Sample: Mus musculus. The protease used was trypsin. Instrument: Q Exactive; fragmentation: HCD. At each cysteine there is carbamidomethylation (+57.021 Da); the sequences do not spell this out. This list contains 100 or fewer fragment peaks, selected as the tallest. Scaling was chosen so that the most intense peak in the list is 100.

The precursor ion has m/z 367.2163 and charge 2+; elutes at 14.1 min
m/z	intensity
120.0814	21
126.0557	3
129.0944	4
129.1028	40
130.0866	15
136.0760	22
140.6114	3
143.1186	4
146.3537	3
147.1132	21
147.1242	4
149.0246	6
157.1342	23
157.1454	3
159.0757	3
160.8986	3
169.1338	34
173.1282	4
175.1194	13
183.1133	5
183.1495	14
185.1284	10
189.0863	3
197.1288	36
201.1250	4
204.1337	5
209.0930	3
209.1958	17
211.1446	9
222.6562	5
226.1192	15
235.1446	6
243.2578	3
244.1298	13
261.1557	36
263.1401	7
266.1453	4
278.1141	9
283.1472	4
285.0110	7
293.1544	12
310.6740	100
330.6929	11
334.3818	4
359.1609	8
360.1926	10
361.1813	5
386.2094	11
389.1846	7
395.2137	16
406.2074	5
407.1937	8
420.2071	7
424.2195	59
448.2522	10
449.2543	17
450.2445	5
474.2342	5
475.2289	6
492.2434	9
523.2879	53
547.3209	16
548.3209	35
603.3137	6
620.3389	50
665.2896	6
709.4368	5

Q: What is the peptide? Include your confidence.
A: IPVYGGK
Match probability: 99%

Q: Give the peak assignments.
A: 129.1028 -> y1-H2O | 130.0866 -> y1-NH3 | 136.0760 -> immonium Y | 147.1132 -> y1 | 169.1338 -> internal-PV-CO | 183.1495 -> a2 | 197.1288 -> internal-PV | 204.1337 -> y2 | 211.1446 -> b2 | 235.1446 -> internal-VY-CO | 244.1298 -> y3-NH3 | 261.1557 -> y3 | 263.1401 -> internal-VY | 278.1141 -> internal-YGG | 310.6740 -> y6 2+ | 360.1926 -> internal-PVY | 406.2074 -> y4-H2O | 407.1937 -> y4-NH3 | 424.2195 -> y4 | 474.2342 -> internal-PVYGG | 523.2879 -> y5 | 603.3137 -> y6-NH3 | 620.3389 -> y6

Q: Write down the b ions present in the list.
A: b2.